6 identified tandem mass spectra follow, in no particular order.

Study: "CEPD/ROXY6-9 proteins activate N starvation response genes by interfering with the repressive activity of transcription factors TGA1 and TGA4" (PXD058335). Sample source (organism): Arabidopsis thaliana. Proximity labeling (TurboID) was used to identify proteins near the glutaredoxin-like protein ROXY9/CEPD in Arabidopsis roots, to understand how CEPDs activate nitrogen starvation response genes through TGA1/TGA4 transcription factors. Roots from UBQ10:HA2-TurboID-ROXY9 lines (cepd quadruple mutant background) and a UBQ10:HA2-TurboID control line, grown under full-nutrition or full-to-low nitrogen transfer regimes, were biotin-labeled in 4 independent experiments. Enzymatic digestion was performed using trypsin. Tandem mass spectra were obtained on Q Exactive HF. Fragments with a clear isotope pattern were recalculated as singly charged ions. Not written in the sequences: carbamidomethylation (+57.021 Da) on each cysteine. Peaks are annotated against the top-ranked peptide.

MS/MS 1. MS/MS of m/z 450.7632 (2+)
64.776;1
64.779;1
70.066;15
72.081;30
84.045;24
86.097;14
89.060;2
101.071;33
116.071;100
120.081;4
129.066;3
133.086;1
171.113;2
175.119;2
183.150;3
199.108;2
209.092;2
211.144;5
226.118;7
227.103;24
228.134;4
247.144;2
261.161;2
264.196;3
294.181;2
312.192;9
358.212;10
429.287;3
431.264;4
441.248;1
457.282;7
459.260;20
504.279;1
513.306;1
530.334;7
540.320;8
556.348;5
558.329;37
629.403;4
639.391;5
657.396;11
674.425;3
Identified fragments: y1 = 116.071; b2 = 199.108; b3 = 312.192; b4 = 459.260; b5 = 558.329; b6 = 657.396; y2-H2O = 226.118; y2-NH3 = 227.103; b3-H2O = 294.181; b4-H2O = 441.248; b5-H2O = 540.320; b6-H2O = 639.391; a2 = 171.113; a4 = 431.264; a5 = 530.334; a6 = 629.403; int. PL-CO = 183.150; int. PL = 211.144; int. VQ = 228.134; int. FV = 247.144; int. LF = 261.161; int. PLF = 358.212; int. PLFV = 457.282; int. PLFVV = 556.348; immonium P = 70.066; immonium V = 72.081; immonium Q-NH3 = 84.045; immonium L/I = 86.097; immonium Q = 101.071; immonium F = 120.081
Suggested sequence: TPLFVVQP
Estimated confidence: 0.99
Modifications: none; Order not fixed by the main ion series: T1-P2

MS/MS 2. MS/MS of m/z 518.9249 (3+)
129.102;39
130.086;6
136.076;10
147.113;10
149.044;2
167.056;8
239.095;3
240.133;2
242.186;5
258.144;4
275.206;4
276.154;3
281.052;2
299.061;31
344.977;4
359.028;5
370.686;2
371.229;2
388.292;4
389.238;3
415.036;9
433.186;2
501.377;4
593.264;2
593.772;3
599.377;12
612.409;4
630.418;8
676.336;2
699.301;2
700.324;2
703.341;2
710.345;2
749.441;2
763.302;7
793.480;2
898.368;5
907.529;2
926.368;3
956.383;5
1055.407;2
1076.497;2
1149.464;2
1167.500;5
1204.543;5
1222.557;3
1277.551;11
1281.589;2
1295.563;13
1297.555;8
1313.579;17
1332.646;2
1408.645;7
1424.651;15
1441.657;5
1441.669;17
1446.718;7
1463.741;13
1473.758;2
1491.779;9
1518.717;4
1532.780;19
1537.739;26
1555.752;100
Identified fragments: y1 = 147.113; y2 = 276.154; y3 = 389.238; y5 = 599.377; y10 = 1313.579; y11 = 1441.669; b2 = 242.186; b3 = 371.229; b7 = 956.383; b11 = 1408.645; y1-H2O = 129.102; y1-NH3 = 130.086; y2-H2O = 258.144; y9-NH3 = 1167.500; y10-H2O = 1295.563; y11-NH3 = 1424.651
Suggested sequence: LKECCDKPLLEK with a sodium ion in place of a proton (+21.982 Da); the site is not settled
Estimated confidence: 0.90

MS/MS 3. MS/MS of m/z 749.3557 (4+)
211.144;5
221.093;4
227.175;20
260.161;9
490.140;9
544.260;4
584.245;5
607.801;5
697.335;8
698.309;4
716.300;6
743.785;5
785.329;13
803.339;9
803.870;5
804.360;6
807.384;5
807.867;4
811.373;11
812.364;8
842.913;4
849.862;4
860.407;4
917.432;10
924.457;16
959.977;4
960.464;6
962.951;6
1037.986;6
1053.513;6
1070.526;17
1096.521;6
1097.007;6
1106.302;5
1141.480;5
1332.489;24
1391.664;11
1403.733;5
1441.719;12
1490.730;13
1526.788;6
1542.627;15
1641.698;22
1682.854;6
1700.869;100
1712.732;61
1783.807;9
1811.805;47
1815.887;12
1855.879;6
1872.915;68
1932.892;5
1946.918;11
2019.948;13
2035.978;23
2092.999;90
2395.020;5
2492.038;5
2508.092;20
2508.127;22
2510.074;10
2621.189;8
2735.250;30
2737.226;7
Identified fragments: y2 = 260.161; y9 = 1070.526; y16 = 1815.887; y17 = 1872.915; y18 = 2035.978; y19 = 2092.999; b2 = 227.175; b5 = 544.260; b8 = 803.339; b13 = 1332.489; b15 = 1542.627; b16 = 1641.698; b17 = 1712.732; b18 = 1811.805; b24 = 2508.127; b25 = 2621.189; b26 = 2735.250; y17-NH3 = 1855.879; b8-H2O = 785.329; a18 = 1783.807; int. PL = 211.144; int. GY = 221.093; int. PSFHD = 584.245
Suggested sequence: LLSDDGDSVGYGDPLVAVLPSFHDINIQ with a calcium ion in place of two protons (+37.947 Da); the site is not settled
Estimated confidence: 0.90

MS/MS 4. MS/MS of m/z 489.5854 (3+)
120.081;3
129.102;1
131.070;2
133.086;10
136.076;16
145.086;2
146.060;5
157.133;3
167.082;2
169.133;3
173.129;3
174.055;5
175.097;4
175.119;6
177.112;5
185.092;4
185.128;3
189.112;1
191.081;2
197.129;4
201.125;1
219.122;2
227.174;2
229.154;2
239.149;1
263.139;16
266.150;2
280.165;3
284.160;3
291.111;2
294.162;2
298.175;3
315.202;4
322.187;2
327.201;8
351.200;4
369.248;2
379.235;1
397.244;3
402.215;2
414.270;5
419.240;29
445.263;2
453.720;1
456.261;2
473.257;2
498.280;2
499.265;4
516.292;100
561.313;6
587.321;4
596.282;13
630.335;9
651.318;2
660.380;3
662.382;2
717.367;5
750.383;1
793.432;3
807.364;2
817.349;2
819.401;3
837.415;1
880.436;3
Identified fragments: y1 = 175.119; y2 = 322.187; y3 = 419.240; y4 = 516.292; y5 = 630.335; y6 = 717.367; y7 = 880.436; b2 = 197.129; b3 = 284.160; b4 = 397.244; b5 = 587.321; b6 = 750.383; b7 = 837.415; y3-NH3 = 402.215; y4-H2O = 498.280; y4-NH3 = 499.265; b3-H2O = 266.150; b4-H2O = 379.235; b7-H2O = 819.401; a2 = 169.133; a4 = 369.248; int. PS-H2O = 167.082; int. SI-CO = 173.129; int. PS = 185.092; int. SI = 201.125; int. PSI-H2O = 280.165; int. PSI = 298.175; int. PSIW[Trp->Kynurenin]Y = 651.318; immonium F = 120.081; immonium Y = 136.076
Suggested sequence: VPSIW[Trp->Kynurenin]YSNPPFR
Estimated confidence: 0.90
Modifications: oxidation to kynurenine on W5; Order not fixed by the main ion series: V1-P2

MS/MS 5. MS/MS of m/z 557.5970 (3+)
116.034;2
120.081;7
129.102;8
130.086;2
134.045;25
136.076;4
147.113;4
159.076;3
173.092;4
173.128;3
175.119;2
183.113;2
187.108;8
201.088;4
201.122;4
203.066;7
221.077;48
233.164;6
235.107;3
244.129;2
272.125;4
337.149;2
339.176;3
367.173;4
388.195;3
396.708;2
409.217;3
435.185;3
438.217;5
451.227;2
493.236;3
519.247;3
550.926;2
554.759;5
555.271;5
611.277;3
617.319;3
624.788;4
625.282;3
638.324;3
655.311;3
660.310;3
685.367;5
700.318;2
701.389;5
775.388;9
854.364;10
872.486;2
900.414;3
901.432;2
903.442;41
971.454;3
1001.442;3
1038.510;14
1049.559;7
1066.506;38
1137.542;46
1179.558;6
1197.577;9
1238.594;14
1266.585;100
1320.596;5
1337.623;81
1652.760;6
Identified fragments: y1 = 134.045; y2 = 221.077; b2 = 159.076; b4 = 367.173; b7 = 638.324; b8 = 775.388; b8^2+ = 388.195; b9 = 903.442; b10 = 1066.506; b11 = 1137.542; b12 = 1266.585; b13 = 1337.623; y1-H2O = 116.034; y2-H2O = 203.066; b12-H2O^2+ = 624.788; b12-NH3^2+ = 625.282; b13-NH3 = 1320.596; b13-H2O^2+ = 660.310; a4 = 339.176; a10 = 1038.510; a12 = 1238.594; int. AE-CO = 173.092; int. SL-CO = 173.128; int. SL-H2O = 183.113; int. AE = 201.088; int. SL = 201.122; int. YA = 235.107; int. AEA = 272.125; int. HASL = 409.217; int. YAEA = 435.185; immonium Y = 136.076
Suggested sequence: SAAHASLHQYAEALSD
Estimated confidence: 0.99
Modifications: none; Order not fixed by the main ion series: S1-A2, A3-H4, A5-L7

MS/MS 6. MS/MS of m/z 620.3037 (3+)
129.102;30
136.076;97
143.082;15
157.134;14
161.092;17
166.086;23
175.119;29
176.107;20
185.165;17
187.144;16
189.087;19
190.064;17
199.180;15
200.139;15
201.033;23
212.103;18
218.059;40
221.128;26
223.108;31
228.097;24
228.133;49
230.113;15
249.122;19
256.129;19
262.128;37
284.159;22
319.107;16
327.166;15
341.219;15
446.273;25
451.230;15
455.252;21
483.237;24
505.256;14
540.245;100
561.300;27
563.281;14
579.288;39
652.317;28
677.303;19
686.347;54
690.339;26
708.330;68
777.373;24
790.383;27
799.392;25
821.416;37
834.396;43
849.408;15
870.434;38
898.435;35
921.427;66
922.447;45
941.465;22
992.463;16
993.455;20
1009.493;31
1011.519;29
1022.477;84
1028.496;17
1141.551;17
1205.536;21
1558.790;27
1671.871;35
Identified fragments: y1 = 175.119; y3 = 451.230; y4 = 579.288; y5 = 708.330; y6 = 821.416; y8 = 1009.493; y8^2+ = 505.256; b7 = 686.347; b8 = 849.408; y8-NH3 = 992.463; immonium Y = 136.076
Suggested sequence: NKLDSGAYSTLEQFER selected as M+1
Estimated confidence: 0.98
Modifications: none; Order not fixed by the main ion series: N1-A7, S9-T10, F14-E15
Probable co-eluting peptide: FTPTGLSYASGSEDGTIR [z=3] - b2 = 249.122; y4 = 446.273; y5 = 561.300; y6 = 690.339; y7 = 777.373; y8 = 834.396; y9 = 921.427